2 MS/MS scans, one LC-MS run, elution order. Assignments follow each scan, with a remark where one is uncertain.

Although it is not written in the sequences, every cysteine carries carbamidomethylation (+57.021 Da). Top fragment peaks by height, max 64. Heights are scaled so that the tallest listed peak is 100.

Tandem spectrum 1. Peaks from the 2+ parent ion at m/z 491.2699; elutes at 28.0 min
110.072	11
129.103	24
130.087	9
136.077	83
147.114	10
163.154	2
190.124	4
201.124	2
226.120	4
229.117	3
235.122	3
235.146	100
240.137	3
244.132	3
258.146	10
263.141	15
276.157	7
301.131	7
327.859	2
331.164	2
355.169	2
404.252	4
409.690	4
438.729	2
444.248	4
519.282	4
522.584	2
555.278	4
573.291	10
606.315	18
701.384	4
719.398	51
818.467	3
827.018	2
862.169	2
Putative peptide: YVLSDKEK
P(correct): 99%
Next best: none in contention
What each peak is: 235.146 a2, 136.077 Y immonium, 719.398 y6, 129.103 y1-18, 606.315 y5, 263.141 b2, 258.146 y2-18, 147.114 y1, 130.087 y1-17, 276.157 y2, 404.252 y3, 444.248 int. LSDK, 519.282 y4, 701.384 y6-18, 818.467 y7, 244.132 int. DK, 331.164 int. SDK, 201.124 int. LS

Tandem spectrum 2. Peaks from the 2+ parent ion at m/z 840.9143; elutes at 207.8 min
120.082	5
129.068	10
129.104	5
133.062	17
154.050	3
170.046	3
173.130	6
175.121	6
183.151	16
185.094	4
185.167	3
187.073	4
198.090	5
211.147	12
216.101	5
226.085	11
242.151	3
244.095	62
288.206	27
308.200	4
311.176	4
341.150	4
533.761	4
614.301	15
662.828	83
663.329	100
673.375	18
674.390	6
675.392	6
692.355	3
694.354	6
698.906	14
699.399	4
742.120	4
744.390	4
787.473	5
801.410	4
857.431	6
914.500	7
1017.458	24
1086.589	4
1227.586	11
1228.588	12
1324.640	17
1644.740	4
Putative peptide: N(deam)QLPPICYNYEIR
P(correct): 60%
Next best: NQ(deam)LPPICYNYEIR, 40%
What each peak is for the first candidate: 663.329 y10(2+)+i, 662.828 y10(2+), 244.095 b2, 288.206 y2, 1017.458 y7, 1324.640 y10, 183.151 int. LP-28, 614.301 y9(2+), 1228.588 y9+i, 211.147 int. LP, 1227.586 y9, 226.085 b2-18, 857.431 y6, 694.354 y5, 175.121 y1, 216.101 a2, 308.200 int. LPP, 242.151 int. QL

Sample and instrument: This sample is of Homo sapiens origin. Experimental condition: material: cell line. The protease used was trypsin. MS/MS fragmentation: HCD.